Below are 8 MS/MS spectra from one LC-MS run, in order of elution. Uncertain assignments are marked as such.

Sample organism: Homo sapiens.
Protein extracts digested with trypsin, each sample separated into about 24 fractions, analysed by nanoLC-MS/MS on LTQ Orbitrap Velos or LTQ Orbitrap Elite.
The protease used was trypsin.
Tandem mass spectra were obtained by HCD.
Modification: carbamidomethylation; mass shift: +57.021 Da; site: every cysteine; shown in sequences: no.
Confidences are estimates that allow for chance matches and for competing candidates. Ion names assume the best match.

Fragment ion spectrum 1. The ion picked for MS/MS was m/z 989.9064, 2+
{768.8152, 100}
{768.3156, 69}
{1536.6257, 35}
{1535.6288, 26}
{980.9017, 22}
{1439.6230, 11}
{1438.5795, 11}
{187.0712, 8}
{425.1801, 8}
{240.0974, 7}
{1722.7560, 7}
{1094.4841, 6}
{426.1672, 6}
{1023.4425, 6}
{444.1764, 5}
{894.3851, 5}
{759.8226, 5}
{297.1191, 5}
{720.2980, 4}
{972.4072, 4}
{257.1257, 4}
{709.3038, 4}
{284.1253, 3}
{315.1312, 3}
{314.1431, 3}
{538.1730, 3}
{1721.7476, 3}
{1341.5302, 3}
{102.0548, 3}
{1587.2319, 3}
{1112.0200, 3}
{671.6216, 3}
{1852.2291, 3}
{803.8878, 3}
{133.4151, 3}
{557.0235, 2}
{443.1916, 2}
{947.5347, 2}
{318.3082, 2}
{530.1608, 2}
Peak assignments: 768.8152 y14^2+i, 768.3156 y14^2, 1536.6257 y14+i, 1535.6288 y14, 980.9017 p-NH3^2, 1438.5795 y13, 187.0712 internal-GE, 425.1801 b4-H2O, 240.0974 b2-NH3, 426.1672 b4-NH3, 1023.4425 y9, 894.3851 y8, 297.1191 b3-NH3, 257.1257 b2, 709.3038 y6, 284.1253 internal-GEP, 315.1312 internal-QGE, 314.1431 b3, 1341.5302 y12, 102.0548 imm. E, 443.1916 b4
Candidate: QQGEPPSCAEGQSCASER with an M+1 precursor (90%)
PTMs: only the fixed ones
Monoisotopic mass: 1976.7953 Da
Bonds covered: 8 of 17
Precursor neutral mass: 1977.798 Da (M+1 peak)

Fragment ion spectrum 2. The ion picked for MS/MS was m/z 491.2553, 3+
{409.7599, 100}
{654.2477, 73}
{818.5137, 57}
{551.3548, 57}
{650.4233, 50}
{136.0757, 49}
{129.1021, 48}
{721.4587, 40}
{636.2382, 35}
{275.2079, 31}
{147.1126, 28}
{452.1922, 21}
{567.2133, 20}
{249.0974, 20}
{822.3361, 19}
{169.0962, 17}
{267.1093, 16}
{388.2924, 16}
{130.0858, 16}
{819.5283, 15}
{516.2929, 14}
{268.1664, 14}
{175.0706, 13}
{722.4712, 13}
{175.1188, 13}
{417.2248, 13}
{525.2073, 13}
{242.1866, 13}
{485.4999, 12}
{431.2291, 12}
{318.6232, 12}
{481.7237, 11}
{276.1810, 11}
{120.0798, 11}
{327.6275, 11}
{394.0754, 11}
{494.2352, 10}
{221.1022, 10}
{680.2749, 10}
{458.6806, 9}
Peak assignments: 409.7599 y7^2, 654.2477 b6, 818.5137 y7, 551.3548 y4, 650.4233 y5, 136.0757 imm. Y, 129.1021 y1-H2O, 721.4587 y6, 636.2382 b6-H2O, 275.2079 y2, 147.1126 y1, 452.1922 b4, 567.2133 b5, 249.0974 b2-H2O, 822.3361 b8, 169.0962 internal-PA, 267.1093 b2, 388.2924 y3, 130.0858 y1-NH3, 268.1664 internal-PAV, 242.1866 internal-LK, 431.2291 internal-PAVY, 318.6232 b6-H2O^2, 276.1810 y4^2, 327.6275 b6^2
Candidate: [Acetyl]-SHGQDSPAVYLKK (99%)
PTMs: acetylation on the N-terminus
Monoisotopic mass: 1470.7467 Da
Bonds covered: 10 of 12
Precursor neutral mass: 1470.744 Da

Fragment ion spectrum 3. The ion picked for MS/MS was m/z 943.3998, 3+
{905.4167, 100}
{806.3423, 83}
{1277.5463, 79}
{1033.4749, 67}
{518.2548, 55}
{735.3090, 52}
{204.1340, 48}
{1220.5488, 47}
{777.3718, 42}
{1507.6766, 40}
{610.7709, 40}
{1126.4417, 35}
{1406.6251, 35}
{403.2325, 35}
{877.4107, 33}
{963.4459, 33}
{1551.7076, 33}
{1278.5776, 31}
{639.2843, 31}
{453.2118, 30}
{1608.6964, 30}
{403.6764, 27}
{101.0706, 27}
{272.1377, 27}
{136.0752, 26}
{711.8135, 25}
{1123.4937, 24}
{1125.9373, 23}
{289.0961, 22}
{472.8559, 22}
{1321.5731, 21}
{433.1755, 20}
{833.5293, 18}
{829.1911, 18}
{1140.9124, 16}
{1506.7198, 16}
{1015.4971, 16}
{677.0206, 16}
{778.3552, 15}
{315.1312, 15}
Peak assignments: 905.4167 b8, 806.3423 b7, 1277.5463 y11, 1033.4749 b9, 518.2548 y5, 735.3090 b6, 204.1340 y2, 1220.5488 y10, 777.3718 y7, 610.7709 y10^2, 403.2325 y4, 963.4459 y8, 639.2843 y11^2, 453.2118 b8^2, 1608.6964 b14, 403.6764 b7^2, 101.0706 imm. Q, 272.1377 b2, 136.0752 imm. Y, 711.8135 b12^2, 1123.4937 y9, 289.0961 internal-QC, 1321.5731 b11, 778.3552 a7, 315.1312 internal-DAQ
Candidate: RN[Deamidated]GDYQAVQCQTEGPCWCVDAQGK (95%)
PTMs: deamidation on N2
Monoisotopic mass: 2827.1748 Da
Bonds covered: 15 of 23
Precursor neutral mass: 2827.178 Da

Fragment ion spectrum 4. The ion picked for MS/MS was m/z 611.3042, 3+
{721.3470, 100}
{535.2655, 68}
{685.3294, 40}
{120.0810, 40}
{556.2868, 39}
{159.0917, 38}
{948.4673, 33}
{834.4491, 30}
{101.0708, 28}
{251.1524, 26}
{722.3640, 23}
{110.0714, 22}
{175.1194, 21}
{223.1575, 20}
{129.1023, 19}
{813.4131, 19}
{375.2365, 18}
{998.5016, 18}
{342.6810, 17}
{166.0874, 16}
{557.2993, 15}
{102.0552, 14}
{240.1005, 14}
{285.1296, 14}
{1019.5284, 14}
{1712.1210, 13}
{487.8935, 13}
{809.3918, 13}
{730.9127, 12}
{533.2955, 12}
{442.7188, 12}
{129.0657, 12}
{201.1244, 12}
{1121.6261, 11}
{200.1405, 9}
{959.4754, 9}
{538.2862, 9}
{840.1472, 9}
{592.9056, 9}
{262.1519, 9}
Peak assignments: 721.3470 y5, 535.2655 y4, 685.3294 b6, 120.0810 imm. F, 556.2868 b5, 159.0917 imm. W, 948.4673 y7, 101.0708 imm. Q, 251.1524 b2, 110.0714 imm. H, 175.1194 y1, 223.1575 a2, 375.2365 y3, 1019.5284 y8, 442.7188 b8^2, 201.1244 internal-LS, 538.2862 b5-H2O, 262.1519 y2
Candidate: HLFSAQ[Deamidated]QANLWCLSR (90%) / HLFSAQQ[Deamidated]ANLWCLSR (5%)
The fragments leave the site open.
PTMs: deamidation on Q6
Monoisotopic mass: 1830.8835 Da
Bonds covered: 10 of 14
Precursor neutral mass: 1830.891 Da

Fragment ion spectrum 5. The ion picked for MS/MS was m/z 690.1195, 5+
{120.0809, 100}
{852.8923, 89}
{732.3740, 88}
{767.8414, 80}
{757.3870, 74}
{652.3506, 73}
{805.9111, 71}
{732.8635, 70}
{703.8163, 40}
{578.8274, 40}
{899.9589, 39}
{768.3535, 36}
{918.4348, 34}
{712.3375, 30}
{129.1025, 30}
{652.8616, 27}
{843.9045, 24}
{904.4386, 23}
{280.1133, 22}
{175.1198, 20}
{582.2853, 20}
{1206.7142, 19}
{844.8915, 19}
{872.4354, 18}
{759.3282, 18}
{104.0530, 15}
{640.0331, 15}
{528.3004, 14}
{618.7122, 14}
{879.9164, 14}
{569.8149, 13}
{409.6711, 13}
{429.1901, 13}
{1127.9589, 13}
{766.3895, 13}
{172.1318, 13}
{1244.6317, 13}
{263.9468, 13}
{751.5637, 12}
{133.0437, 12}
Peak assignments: 120.0809 imm. F, 852.8923 b15^2, 732.3740 y12^2, 767.8414 b13^2, 757.3870 y6, 652.3506 y11^2, 805.9111 y13^2, 703.8163 b12^2, 578.8274 y10^2, 843.9045 b15-H2O^2, 175.1198 y1, 759.3282 b13-NH3^2, 104.0530 imm. M, 528.3004 y9^2, 569.8149 y10-H2O^2, 429.1901 internal-NWQ, 1244.6317 y21-H2O^2, 133.0437 imm. C(cam)
Candidate: EGSTHNWQHITDQIGMFCFTGLKPEQVER with an M+1 precursor (90%)
PTMs: only the fixed ones
Monoisotopic mass: 3444.5979 Da
Bonds covered: 10 of 28
Precursor neutral mass: 3445.561 Da (M+1 peak)

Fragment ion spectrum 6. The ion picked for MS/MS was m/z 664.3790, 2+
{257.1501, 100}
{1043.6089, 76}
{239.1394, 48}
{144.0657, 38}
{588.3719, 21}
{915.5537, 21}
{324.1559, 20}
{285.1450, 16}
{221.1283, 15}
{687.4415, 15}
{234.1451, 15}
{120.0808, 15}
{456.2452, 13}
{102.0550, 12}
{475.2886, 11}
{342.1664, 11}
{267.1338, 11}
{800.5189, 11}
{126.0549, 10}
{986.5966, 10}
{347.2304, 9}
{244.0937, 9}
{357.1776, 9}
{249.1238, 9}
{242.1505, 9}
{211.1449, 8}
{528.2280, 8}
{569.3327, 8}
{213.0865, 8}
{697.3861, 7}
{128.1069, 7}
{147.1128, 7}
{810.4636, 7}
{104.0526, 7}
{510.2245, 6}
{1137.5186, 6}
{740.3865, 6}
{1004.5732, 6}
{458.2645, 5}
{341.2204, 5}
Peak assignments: 257.1501 a2, 1043.6089 y10, 144.0657 a1, 588.3719 y5, 915.5537 y8, 324.1559 b3-H2O, 285.1450 b2, 687.4415 y6, 234.1451 y2, 102.0550 imm. E, 475.2886 y4, 342.1664 b3, 267.1338 b2-H2O, 800.5189 y7, 986.5966 y9, 347.2304 y3, 244.0937 internal-GAD, 357.1776 internal-IGAD, 242.1505 internal-LQ, 528.2280 b5, 147.1128 y1, 510.2245 b5-H2O, 740.3865 b7, 458.2645 y4-NH3, 341.2204 internal-VLQ
Candidate: [Acetyl]-EIGADLVLQISK (99%)
PTMs: acetylation on the N-terminus
Monoisotopic mass: 1326.7395 Da
Bonds covered: 10 of 11
Precursor neutral mass: 1326.743 Da

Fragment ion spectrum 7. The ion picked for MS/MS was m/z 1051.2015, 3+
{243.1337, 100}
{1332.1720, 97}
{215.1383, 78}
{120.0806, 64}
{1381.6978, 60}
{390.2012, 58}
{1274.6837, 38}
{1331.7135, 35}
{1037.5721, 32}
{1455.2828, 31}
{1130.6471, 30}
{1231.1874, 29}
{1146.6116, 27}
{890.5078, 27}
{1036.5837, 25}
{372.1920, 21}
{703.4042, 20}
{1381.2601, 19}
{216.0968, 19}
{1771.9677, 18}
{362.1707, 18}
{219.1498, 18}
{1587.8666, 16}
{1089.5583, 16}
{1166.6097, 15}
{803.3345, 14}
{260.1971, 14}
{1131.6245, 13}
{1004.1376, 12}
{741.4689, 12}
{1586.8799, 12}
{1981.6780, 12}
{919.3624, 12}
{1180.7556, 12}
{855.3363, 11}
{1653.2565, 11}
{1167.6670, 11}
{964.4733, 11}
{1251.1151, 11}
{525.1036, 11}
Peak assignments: 243.1337 b2, 1332.1720 y24^2, 215.1383 a2, 120.0806 imm. F, 1381.6978 y25^2, 390.2012 b3, 1274.6837 y11-H2O, 1146.6116 y10-H2O, 1036.5837 y9, 372.1920 b3-H2O, 703.4042 y6, 216.0968 internal-SQ, 362.1707 internal-FVD, 1089.5583 y19^2, 260.1971 y2
Candidate: ELFVDSGLLRPMVEGQ[Deamidated]SQQFSVSENLLK (45%) / ELFVDSGLLRPMVEGQSQ[Deamidated]QFSVSENLLK (35%) / ELFVDSGLLRPMVEGQSQQ[Deamidated]FSVSENLLK (10%)
The fragments leave the site open.
Precursor neutral mass: 3150.583 Da

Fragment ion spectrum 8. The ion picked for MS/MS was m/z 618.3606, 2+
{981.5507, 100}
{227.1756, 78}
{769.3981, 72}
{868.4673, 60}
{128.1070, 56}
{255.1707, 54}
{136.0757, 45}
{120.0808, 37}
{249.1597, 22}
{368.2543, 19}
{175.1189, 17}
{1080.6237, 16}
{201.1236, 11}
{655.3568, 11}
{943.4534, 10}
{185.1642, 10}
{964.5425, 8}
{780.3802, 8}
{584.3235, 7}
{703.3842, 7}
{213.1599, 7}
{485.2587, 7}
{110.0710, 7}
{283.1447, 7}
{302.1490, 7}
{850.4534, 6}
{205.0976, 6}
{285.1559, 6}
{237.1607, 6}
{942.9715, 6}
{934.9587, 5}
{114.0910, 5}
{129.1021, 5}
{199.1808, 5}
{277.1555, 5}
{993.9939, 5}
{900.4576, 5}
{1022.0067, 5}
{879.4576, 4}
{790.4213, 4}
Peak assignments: 981.5507 y8, 227.1756 a2, 769.3981 y6, 868.4673 y7, 128.1070 a1, 255.1707 b2, 136.0757 imm. Y, 120.0808 imm. F, 368.2543 b3, 175.1189 y1, 1080.6237 y9, 655.3568 y5, 185.1642 internal-VL-CO, 584.3235 y4, 213.1599 internal-VL, 285.1559 internal-VNA, 237.1607 b2-H2O
Candidate: [Acetyl]-LVLVNAVYFR (99%)
PTMs: acetylation on the N-terminus
Monoisotopic mass: 1234.7074 Da
Bonds covered: 7 of 9
Precursor neutral mass: 1234.707 Da